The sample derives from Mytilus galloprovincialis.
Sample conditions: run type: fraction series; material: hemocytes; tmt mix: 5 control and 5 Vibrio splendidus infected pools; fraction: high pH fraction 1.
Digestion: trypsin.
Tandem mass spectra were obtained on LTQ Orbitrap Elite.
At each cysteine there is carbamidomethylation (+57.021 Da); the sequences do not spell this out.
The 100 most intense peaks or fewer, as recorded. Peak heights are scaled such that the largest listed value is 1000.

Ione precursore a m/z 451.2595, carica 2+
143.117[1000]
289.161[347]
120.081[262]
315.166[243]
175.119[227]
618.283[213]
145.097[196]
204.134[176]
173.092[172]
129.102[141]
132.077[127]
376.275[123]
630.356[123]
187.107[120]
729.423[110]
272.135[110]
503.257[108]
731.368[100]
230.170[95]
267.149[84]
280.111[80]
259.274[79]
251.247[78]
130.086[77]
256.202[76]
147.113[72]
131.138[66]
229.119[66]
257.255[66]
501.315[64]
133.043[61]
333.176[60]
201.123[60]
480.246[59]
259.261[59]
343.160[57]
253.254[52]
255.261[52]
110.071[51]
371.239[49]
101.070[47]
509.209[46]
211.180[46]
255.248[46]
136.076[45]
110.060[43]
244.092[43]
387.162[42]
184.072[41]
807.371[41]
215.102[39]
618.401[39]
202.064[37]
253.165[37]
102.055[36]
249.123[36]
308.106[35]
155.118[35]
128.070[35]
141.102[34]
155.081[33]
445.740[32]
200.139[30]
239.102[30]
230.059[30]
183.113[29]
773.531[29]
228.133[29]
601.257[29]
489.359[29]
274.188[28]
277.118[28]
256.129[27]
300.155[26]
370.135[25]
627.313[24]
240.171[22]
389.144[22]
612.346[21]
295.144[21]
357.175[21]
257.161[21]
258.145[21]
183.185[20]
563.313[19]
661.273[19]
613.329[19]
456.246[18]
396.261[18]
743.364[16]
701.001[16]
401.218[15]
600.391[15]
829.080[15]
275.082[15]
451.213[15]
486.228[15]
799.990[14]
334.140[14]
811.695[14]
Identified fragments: imm. E 102.055, a2 145.097, b2-H2O 155.081, b2 173.092, y1 175.119, y2-NH3 257.161, y2 274.188, y4 501.315, y5-H2O 612.346, y5-NH3 613.329, y5 630.356, y6 729.423
Best candidate: TAVENLVR [90%]
Mods: none; Elemental formula: C38H68N12O13; Calculated mass: 900.5029 Da; Matched intensity: 15%; Bond coverage: 5 of 7; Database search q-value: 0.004; Protein match: Vinculin (MGAL_10B058989, A0A8B6BJ49); Residues: 48-55